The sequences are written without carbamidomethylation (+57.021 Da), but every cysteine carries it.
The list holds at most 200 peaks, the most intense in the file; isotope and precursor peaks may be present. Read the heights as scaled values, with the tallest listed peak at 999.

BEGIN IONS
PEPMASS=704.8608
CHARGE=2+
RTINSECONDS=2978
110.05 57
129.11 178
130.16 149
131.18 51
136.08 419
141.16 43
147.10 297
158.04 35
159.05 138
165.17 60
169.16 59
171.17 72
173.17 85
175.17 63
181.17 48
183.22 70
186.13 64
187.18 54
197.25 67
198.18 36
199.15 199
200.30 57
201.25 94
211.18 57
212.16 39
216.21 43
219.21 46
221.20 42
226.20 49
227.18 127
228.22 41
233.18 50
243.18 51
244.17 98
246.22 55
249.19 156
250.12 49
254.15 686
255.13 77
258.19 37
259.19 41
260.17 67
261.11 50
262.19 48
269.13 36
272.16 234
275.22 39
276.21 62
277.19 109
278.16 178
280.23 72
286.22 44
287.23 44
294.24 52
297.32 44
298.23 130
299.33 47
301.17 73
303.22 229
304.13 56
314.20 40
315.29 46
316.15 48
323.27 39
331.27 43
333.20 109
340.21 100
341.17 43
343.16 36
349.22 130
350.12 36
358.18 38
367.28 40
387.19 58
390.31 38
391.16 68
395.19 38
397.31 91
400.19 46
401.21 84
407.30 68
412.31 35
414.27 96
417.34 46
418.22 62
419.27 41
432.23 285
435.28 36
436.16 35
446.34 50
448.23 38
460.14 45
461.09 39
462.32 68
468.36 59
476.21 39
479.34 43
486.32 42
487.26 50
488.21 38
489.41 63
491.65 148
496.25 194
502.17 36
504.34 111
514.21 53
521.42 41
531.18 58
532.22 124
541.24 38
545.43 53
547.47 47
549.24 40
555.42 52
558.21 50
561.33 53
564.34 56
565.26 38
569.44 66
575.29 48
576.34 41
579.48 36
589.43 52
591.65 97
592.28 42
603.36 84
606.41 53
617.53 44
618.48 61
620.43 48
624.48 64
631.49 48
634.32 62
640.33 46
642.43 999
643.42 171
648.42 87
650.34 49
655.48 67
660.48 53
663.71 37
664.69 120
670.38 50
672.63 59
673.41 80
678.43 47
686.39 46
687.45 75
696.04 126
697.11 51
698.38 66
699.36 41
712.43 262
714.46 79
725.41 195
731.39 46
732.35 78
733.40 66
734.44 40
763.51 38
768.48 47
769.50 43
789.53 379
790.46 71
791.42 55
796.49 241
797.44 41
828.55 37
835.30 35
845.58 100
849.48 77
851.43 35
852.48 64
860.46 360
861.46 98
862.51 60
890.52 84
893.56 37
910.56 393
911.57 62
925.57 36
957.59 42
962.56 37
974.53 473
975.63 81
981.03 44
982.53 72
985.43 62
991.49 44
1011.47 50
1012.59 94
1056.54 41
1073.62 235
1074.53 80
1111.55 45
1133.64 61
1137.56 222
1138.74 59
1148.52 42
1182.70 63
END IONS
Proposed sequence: ASIYNAM(ox)PIEGVK (confidence 0.65); ASIYNAM(ox)PLEGVK (confidence 0.35)
I/L variants: identical fragment masses.
What each peak is for the first candidate:
129.11 y(1)-H2O
136.08 Y immonium
147.10 y(1)
159.05 b(2)
244.17 a(3)
246.22 y(2)
254.15 b(3)-H2O
272.16 b(3)
303.22 y(3)
414.27 y(4)-H2O
432.23 y(4)
435.28 b(4)
532.22 b(5)-NH3
549.24 b(5)
603.36 b(6)-NH3
642.43 y(6)
643.42 y(6) M+1
696.04 prec-H2O 2+
789.53 y(7)
790.46 y(7) M+1
860.46 y(8)
861.46 y(8) M+1
974.53 y(9)
975.63 y(9) M+1
1137.56 y(10)
1138.74 y(10) M+1

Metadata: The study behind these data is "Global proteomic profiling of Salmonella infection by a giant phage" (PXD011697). The specimen is from Salmonella phage SPN3US. Cleavage enzyme: trypsin. MS instrument: Orbitrap Fusion Lumos. Low-resolution MS/MS; allow 0.5 m/z on fragment masses.